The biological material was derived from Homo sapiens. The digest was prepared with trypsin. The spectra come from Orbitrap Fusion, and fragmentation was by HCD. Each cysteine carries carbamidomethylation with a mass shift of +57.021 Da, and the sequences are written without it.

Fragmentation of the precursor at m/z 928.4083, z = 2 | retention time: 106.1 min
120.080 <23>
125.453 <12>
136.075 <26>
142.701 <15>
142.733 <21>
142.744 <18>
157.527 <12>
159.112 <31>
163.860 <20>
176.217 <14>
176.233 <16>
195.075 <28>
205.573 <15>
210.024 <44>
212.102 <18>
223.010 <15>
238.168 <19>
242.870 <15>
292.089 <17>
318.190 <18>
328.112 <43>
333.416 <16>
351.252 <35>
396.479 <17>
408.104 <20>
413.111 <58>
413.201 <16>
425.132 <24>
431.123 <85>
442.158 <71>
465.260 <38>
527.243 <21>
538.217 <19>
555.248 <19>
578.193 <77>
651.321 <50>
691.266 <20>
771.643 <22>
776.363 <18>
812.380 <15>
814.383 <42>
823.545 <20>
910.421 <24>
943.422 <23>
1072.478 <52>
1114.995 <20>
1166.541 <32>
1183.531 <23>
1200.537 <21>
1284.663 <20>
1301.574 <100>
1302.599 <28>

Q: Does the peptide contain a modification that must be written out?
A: The answer is yes: a heavy SILAC label on K15.

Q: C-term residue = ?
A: Lysine (K)

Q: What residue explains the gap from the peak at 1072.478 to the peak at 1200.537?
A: Subtraction gives 128.059, which matches the residue mass of glutamine (Q) (128.059).

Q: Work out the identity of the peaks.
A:
318.190  y2
465.260  y3
651.321  y5
814.383  y6
943.422  y7
1072.478  y8
1200.537  y9
1301.574  y10
212.102  b2
442.158  b4
555.248  b5
195.075  b2-NH3
425.132  b4-NH3
538.217  b5-NH3
527.243  a5
328.112  int PDD
120.080  imm. F
136.075  imm. Y

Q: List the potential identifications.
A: NPDDITQEEYGEFYK[+8.0142] - confident

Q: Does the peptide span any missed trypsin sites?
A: The peptide contains none.

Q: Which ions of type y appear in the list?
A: y2, y3, y5, y6, y7, y8, y9 and y10.

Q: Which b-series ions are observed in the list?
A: b2, b4 and b5.

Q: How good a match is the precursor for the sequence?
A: The expected m/z is 928.4092, making the error -1.0 ppm.